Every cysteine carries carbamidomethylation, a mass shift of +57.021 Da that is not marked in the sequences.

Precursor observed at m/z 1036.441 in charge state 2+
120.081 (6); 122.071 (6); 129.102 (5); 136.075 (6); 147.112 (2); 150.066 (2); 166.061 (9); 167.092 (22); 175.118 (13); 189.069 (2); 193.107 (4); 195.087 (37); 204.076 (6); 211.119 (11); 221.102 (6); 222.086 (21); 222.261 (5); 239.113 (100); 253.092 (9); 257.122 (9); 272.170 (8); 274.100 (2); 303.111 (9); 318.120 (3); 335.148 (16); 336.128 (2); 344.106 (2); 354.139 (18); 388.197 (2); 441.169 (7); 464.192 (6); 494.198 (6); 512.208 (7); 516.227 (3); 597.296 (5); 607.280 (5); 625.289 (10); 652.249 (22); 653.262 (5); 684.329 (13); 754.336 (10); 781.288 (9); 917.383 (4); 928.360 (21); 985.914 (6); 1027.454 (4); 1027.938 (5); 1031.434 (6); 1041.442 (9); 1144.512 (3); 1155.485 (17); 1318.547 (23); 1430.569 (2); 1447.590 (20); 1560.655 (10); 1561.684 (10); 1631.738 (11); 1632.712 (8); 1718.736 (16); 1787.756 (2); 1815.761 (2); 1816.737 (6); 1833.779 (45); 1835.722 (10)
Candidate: THN(deam)SALEYNIFEGMECR
Match confidence: near certain
Also possible: nothing close
Modifications: deamidation on N3; Molecular formula: C87H130N24O31S2; Share of listed intensity explained: 69%; Bond coverage: 15 of 16; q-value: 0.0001; Taxon: Mus musculus; Neutral mass: 2070.867 Da
Marked peaks: 120.081 F immonium, 136.075 Y immonium, 175.118 y1, 189.069 int. GM, 211.119 a2, 221.102 b2-18, 239.113 b2, 253.092 int. HN(deam), 274.100 int. N(deam)SA, 318.120 y2-17, 335.148 y2, 336.128 b3-18, 354.139 b3, 441.169 b4, 464.192 y3, 494.198 b5-18, 512.208 b5, 516.227 b9^2, 597.296 a6, 607.280 b6-18, 625.289 b6, 652.249 y5, 754.336 b7, 781.288 y6, 917.383 b8, 928.360 y7, 985.914 y16^2, 1027.938 precursor-17^2, 1031.434 b9, 1041.442 y8, 1144.512 b10, 1155.485 y9, 1318.547 y10, 1430.569 y11-17, 1447.590 y11, 1560.655 y12, 1718.736 y14, 1815.761 y15-18, 1816.737 y15-17, 1833.779 y15

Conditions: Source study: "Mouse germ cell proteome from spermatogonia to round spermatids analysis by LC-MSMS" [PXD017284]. The origin of the sample is Mus musculus. Sample conditions: material: male germ cells; fraction: fraction 1. The protein sample was treated with trypsin for digestion. MS instrument: Q Exactive HF | fragmentation: HCD.